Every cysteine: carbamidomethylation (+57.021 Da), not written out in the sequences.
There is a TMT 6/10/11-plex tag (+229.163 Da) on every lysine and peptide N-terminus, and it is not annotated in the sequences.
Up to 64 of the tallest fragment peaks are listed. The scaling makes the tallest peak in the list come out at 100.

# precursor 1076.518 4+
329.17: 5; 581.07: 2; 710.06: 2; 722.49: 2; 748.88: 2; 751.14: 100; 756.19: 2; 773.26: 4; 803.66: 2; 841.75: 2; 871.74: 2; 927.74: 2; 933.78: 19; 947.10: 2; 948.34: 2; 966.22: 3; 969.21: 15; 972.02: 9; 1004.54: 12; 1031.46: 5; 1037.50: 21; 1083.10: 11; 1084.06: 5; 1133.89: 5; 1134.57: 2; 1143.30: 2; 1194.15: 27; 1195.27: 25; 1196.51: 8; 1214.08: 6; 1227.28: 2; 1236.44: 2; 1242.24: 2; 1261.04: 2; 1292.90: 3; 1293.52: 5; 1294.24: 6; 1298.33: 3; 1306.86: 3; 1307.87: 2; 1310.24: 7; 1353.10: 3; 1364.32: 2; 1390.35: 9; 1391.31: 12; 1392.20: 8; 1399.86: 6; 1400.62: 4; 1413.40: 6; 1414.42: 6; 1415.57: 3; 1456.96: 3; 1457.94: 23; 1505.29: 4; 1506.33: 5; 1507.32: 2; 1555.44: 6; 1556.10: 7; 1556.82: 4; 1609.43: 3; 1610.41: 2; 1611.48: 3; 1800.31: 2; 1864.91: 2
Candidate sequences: {"VPPPVFYNKPPEIDITCWDADPVPEEEEGFEGGD": "very likely"}
Molecular formula: C190[13C]8H286N40[15N]2O63S
Monoisotopic mass: 4302.0397 Da
Share of listed intensity explained: 46%
Cleavages seen: 10 of 33
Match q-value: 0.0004
Organism: Mus musculus
Residues the ladder does not order: P2-K9, P10-I13, D14-I15, C17-W18, D19-A20, P24-D34
Fragment matches: 1194.15 y11 | 1293.52 y12 | 1390.35 y13 | 329.17 b1 | 751.14 b9++ | 969.21 b13++ | 1083.10 b15++ | 1133.89 b16++ | 1306.86 b18++ | 1399.86 b20++ | 1555.44 b23++ | 1195.27 y11 isotope

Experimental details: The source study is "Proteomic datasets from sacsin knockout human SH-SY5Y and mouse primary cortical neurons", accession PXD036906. Sample: Mus musculus. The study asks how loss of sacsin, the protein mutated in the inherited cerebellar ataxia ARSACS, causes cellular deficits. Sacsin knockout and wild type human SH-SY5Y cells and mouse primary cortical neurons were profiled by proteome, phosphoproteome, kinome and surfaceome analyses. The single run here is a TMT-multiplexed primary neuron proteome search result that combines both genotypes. The digestion used trypsin. Ion dissociation was performed by CID. Fragment m/z values are accurate only to about 0.5.